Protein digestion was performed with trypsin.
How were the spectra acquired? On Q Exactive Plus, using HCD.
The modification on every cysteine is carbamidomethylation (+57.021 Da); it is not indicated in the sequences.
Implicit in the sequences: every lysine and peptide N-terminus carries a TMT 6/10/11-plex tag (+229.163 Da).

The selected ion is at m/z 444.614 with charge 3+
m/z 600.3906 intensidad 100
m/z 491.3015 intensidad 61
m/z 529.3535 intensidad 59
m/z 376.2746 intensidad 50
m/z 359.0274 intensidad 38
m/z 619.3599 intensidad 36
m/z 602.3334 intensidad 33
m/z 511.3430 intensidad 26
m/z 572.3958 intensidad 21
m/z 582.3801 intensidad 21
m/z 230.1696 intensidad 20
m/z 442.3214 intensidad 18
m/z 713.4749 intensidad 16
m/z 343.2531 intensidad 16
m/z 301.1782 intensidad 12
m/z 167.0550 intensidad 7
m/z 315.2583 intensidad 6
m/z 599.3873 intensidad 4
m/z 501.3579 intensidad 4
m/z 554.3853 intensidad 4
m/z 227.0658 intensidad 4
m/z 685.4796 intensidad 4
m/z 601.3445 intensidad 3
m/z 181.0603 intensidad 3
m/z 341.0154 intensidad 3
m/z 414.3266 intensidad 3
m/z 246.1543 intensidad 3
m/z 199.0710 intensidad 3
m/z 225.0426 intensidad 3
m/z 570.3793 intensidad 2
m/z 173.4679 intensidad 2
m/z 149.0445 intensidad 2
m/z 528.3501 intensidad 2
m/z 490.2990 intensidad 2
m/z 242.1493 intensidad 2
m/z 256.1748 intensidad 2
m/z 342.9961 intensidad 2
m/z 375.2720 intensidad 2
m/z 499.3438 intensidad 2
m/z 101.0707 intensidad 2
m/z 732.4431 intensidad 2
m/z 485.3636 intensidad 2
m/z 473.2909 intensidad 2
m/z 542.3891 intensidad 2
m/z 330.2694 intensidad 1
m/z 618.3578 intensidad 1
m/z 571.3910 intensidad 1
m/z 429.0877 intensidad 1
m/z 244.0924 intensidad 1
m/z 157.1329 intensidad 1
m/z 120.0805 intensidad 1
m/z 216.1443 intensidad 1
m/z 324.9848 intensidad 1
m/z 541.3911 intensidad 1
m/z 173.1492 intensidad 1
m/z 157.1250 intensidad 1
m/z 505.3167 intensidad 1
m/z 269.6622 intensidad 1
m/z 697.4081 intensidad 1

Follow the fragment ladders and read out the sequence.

Neutral mass 1330.820 Da (precursor m/z 444.614, 3+).

y ladder (C-terminus first), start = water + proton (19.018):
y1 376.2746: +357.2568 = K(+229.16)
y2 491.3015: +115.0269 = D
y3 619.3599: +128.0584 = Q
y4 732.4431: +113.0832 = L/I
Subtract the last y ion from the whole peptide (MH+): 599.38 = a gap, left open

b series from the N-terminal end, starting value H+ (1.007):
b1 343.2531: +342.2458 = L/I with the terminal +229.16
b2 442.3214: +99.0683 = V
b3 529.3535: +87.0321 = S
b4 600.3906: +71.0371 = A
b5 713.4749: +113.0843 = L/I
Subtract the last b ion from the whole peptide (MH+, less water): 600.34 = a gap, left open

The peptide matched here is LVSALQDK; its mass is calculated as 1330.823 Da. Caveat: nothing in these steps tells L from I.

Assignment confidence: 0.99
Fragment assignments: 101.0707 -> imm. Q, 230.1696 -> cleaved tag, 242.1493 -> int(LQ), 244.0924 -> int(QD), 246.1543 -> y2 2+, 301.1782 -> y3-H2O 2+, 315.2583 -> a1, 343.2531 -> b1, 376.2746 -> y1, 414.3266 -> a2, 442.3214 -> b2, 473.2909 -> y2-H2O, 491.3015 -> y2, 501.3579 -> a3, 511.3430 -> b3-H2O, 529.3535 -> b3, 572.3958 -> a4, 582.3801 -> b4-H2O, 600.3906 -> b4, 601.3445 -> y3-H2O, 602.3334 -> y3-NH3, 619.3599 -> y3, 685.4796 -> a5, 713.4749 -> b5, 732.4431 -> y4